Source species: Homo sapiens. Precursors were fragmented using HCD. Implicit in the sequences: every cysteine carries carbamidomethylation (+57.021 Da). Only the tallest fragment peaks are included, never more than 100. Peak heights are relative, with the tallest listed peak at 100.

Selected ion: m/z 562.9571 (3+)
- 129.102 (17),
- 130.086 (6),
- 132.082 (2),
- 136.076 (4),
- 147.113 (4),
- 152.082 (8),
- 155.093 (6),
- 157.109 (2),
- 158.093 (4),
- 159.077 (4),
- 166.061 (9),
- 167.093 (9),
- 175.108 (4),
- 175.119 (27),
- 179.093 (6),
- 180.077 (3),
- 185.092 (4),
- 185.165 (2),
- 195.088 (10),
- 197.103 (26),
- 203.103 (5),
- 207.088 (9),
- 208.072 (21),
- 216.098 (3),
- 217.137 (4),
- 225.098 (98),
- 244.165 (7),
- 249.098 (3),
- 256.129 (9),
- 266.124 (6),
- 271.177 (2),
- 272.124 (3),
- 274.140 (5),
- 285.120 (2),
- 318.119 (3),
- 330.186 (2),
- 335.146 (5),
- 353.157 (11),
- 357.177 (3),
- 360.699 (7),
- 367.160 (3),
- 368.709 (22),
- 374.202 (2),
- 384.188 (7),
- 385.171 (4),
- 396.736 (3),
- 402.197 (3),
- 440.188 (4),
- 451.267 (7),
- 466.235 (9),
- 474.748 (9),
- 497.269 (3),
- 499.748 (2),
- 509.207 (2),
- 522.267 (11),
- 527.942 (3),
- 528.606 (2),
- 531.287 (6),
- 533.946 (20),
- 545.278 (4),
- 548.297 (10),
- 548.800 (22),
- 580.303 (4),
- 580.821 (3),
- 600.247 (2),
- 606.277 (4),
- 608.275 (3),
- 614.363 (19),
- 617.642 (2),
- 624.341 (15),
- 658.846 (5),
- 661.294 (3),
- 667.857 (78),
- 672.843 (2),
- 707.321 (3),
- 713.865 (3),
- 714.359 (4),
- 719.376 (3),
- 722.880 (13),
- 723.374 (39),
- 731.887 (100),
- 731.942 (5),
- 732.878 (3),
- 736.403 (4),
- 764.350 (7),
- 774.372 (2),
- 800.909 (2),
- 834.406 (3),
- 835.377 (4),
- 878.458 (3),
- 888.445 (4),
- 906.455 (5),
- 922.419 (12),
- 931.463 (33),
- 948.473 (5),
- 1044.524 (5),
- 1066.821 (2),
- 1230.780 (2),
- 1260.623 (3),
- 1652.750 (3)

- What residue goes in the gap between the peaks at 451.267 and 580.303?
  That is a gap of 129.036, so it matches glutamate (E) (residue mass 129.043).

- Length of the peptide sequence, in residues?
  Peptide length = 14 residues.

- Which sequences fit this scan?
  1. SHQSSVIPDREYLR [very strong]

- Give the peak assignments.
  immonium Y (136.08), y1-H2O (157.11), y1-NH3 (158.09), y1 (175.12), a2 (197.10), b2-H2O (207.09), internal-QS (216.10), b2 (225.10), internal-SSV-H2O (256.13), internal-HQ (266.12), y2-NH3 (271.18), internal-SSV (274.14), b3-H2O (335.15), b3 (353.16), y5(2+) (368.71), internal-QSSV (402.20), b4 (440.19), y3 (451.27), y7-NH3(2+) (466.24), y7(2+) (474.75), b5-H2O (509.21), y8(2+) (531.29), y13(3+) (533.95), b10-H2O(2+) (545.28), y4 (580.30), y9(2+) (580.82), b6-H2O (608.28), y10(2+) (624.34), y11-H2O(2+) (658.85), internal-PDREY (661.29), y11(2+) (667.86), y5-NH3 (719.38), y12-H2O(2+) (722.88), y12-NH3(2+) (723.37), y12(2+) (731.89), y5 (736.40), y6-NH3 (834.41), y7-NH3 (931.46)